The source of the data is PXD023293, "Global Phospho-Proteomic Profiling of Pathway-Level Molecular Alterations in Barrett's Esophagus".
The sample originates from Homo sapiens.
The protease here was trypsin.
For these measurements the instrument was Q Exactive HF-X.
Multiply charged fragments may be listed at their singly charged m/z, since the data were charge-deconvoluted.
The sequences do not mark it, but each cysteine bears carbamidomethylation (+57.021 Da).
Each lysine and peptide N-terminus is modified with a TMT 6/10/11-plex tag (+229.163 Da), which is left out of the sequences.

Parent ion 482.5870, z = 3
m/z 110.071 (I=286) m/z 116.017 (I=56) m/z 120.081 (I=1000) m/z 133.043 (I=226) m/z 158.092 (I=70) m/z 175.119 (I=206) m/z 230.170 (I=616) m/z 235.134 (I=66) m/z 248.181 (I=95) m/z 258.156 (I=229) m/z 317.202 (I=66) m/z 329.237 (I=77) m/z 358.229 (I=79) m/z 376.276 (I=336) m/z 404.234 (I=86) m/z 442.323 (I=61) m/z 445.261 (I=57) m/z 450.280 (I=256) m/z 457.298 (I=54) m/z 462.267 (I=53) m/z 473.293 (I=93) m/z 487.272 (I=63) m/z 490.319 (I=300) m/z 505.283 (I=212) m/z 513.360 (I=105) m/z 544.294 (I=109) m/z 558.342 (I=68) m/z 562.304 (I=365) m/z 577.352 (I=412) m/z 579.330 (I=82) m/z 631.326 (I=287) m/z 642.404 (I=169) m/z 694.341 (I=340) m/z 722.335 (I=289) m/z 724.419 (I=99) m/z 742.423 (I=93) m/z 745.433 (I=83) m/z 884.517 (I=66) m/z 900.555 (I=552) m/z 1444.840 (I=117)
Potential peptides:
#1 SSTGCFSNK (99%)
Chemical formula: C55[13C]8H102N14[15N]2O20S
Precursor mass error: +0.4 ppm
Explained intensity: 59%
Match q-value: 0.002
Order taken from the database: none
Ions assigned: 376.276 y(1) | 490.319 y(2) | 577.352 y(3) | 724.419 y(4) | 317.202 b(1) | 404.234 b(2) | 505.283 b(3) | 562.304 b(4) | 722.335 b(5) | 473.293 y(2)-17 | 487.272 b(3)-18 | 544.294 b(4)-18 | 694.341 a(5) | 120.081 imm(F) | 133.043 imm(C(cam)) | 230.170 whole tag